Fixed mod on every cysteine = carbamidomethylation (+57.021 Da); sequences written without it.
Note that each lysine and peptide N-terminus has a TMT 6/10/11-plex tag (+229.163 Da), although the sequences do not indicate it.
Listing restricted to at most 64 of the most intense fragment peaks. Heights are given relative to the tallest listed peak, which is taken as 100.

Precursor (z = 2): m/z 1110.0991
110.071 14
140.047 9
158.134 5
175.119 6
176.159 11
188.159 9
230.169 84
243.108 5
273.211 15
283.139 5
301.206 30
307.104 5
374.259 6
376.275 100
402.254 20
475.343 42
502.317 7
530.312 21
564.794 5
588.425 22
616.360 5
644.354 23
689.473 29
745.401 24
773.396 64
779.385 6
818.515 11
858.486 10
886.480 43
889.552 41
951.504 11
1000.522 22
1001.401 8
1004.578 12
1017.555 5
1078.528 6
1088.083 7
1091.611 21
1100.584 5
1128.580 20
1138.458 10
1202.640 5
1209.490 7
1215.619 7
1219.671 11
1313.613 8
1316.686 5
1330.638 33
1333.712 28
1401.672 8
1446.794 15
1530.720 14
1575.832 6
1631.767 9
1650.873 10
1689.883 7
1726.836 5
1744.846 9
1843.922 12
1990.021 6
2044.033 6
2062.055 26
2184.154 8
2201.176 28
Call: ATQNEINQSDAETLVK 99%
Mass error: -0.5 ppm
Bonds covered: 15 of 15
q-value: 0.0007
Precursor neutral mass: 2218.184 Da
Order not fixed by the main ion series: none
Labelled peaks: y1 at 376.275 | y2 at 475.343 | y3 at 588.425 | y4 at 689.473 | y5 at 818.515 | y6 at 889.552 | y7 at 1004.578 | y8 at 1091.611 | y9 at 1219.671 | y10 at 1333.712 | y11 at 1446.794 | y12 at 1575.832 | y13 at 1689.883 | b1 at 301.206 | b2 at 402.254 | b3 at 530.312 | b4 at 644.354 | b5 at 773.396 | b6 at 886.480 | b7 at 1000.522 | b8 at 1128.580 | b9 at 1215.619 | b10 at 1330.638 | b11 at 1401.672 | b12 at 1530.720 | b13 at 1631.767 | b14 at 1744.846 | b15 at 1843.922 | y9-17 at 1202.640 | y10-17 at 1316.686 | b10-17 at 1313.613 | b14-18 at 1726.836 | a1 at 273.211 | a2 at 374.259 | a3 at 502.317 | a4 at 616.360 | a5 at 745.401 | a6 at 858.486 | a8 at 1100.584 | internal QN at 243.108 | intact tag at 230.169

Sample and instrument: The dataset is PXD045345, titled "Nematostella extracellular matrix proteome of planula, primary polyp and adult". Sample organism: Nematostella vectensis. The sample was digested using trypsin. The measurements were made on Q Exactive.